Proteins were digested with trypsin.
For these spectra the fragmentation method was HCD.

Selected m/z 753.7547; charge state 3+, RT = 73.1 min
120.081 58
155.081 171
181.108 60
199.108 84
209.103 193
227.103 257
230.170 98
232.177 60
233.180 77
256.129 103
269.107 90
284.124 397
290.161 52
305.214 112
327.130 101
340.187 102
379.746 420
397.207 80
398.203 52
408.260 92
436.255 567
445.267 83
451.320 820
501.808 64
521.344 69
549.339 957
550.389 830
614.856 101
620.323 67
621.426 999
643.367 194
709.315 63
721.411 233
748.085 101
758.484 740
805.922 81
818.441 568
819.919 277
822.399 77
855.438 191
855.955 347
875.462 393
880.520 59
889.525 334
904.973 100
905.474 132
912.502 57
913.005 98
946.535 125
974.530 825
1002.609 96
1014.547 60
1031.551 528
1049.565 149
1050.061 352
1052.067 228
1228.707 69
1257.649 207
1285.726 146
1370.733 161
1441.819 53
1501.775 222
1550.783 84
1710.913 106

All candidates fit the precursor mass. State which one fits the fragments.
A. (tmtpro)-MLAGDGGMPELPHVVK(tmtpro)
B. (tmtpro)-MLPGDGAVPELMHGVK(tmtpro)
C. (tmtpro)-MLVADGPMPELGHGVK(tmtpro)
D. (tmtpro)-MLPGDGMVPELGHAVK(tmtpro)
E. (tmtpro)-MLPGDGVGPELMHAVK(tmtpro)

Choice E, (tmtpro)-MLPGDGVGPELMHAVK(tmtpro).

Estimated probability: 99%
Annotated peaks: 451.32 y1 | 550.39 y2 | 621.43 y3 | 758.48 y4 | 379.75 y4++ | 889.53 y5 | 445.27 y5++ | 1002.61 y6 | 501.81 y6++ | 1228.71 y8 | 614.86 y8++ | 1285.73 y9 | 643.37 y9++ | 1441.82 y11 | 721.41 y11++ | 1710.91 y14 | 855.96 y14++ | 912.50 y15++ | 436.26 b1 | 549.34 b2 | 818.44 b5 | 875.46 b6 | 974.53 b7 | 1031.55 b8 | 1257.65 b10 | 1370.73 b11 | 1501.78 b12 | 819.92 b13++ | 855.44 b14++ | 904.97 b15++ | 408.26 a1 | 521.34 a2 | 946.54 a7 | 748.09 parent-NH3+++ | 155.08 int(PG) | 181.11 int(HA-CO) | 199.11 int(PE-CO) | 209.10 int(HA) | 227.10 int(PE) | 269.11 int(MH) | 284.12 int(GPE) | 327.13 int(PGDG) | 340.19 int(PEL) | 397.21 int(GPEL) | 305.21 whole tag | 905.47 b15++ 13C | 913.01 y15++ 13C